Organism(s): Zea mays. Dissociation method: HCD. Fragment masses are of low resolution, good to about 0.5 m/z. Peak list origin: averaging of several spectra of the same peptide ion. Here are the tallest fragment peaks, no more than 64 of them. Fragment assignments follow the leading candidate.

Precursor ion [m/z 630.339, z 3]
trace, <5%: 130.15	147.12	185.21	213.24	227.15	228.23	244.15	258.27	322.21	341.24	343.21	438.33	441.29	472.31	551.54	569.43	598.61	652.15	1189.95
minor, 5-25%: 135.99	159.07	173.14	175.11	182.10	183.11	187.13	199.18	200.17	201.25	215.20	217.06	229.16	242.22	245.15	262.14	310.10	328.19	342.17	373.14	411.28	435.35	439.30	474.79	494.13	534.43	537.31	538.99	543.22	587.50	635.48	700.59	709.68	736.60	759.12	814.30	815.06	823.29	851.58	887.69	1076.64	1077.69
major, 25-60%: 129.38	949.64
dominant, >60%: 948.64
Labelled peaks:
mz,ion
175.11,y1
217.06,a2
227.15,b2-H2O
245.15,b2
322.21,y2
373.14,b3
435.35,y3
472.31,b4
474.79,y8++
534.43,y4
538.99,y9++
635.48,y5
652.15,y11++
709.68,y12++
736.60,y6
759.12,y13++
823.29,y14++
851.58,y7
887.69,y15++
948.64,y8
949.64,y8 isotope
1076.64,y9
1077.69,y9 isotope
Hits:
  N[Deamidated]EQVDLLKPDTTVIFR [0.70]
  NEQ[Deamidated]VDLLKPDTTVIFR [0.30]
Too few site-determining ions to place the modification firmly.